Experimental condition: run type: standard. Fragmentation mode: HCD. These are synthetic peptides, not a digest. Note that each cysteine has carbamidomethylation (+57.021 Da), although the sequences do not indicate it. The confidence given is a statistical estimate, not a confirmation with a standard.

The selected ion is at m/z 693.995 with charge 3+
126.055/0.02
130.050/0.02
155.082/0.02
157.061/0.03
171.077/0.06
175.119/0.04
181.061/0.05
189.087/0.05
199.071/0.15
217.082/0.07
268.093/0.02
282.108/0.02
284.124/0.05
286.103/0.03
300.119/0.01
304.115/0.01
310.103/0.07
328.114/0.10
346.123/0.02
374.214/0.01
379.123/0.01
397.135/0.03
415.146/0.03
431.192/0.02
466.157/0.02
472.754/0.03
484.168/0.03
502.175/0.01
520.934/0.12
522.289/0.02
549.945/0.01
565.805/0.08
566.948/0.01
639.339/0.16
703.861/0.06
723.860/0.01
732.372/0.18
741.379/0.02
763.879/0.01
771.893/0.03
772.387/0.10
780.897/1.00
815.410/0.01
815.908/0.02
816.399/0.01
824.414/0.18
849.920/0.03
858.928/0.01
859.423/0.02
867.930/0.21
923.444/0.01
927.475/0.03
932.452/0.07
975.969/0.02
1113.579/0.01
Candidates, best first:
- ESESSPGEFSVSVNNRAQR, 99%
Modified residues: none | Elemental formula: C84H134N28O34 | Theoretical neutral mass: 2078.9617 Da | Matched intensity: 83% | Bonds covered: 13 of 18
Annotation: int PG = 155.082 | y1 = 175.119 | a2 = 189.087 | b2-H2O = 199.071 | b2 = 217.082 | int PGE = 284.124 | int SES-H2O = 286.103 | int SES = 304.115 | b3-H2O = 328.114 | b3 = 346.123 | y3 = 374.214 | b4-H2O = 415.146 | int PGEF = 431.192 | y8++ = 472.754 | b5-H2O = 502.175 | y9++ = 522.289 | y10++ = 565.805 | y11++ = 639.339 | y12++ = 703.861 | y13-NH3++ = 723.860 | y13++ = 732.372 | y6-NH3 = 741.379 | y14-H2O++ = 771.893 | y14-NH3++ = 772.387 | y14++ = 780.897 | y15-H2O++ = 815.410 | y15-NH3++ = 815.908 | y15++ = 824.414 | y16-H2O++ = 858.928 | y16-NH3++ = 859.423 | y16++ = 867.930 | y17-H2O++ = 923.444 | y8-NH3 = 927.475 | y17++ = 932.452 | y18++ = 975.969 | y10-NH3 = 1113.579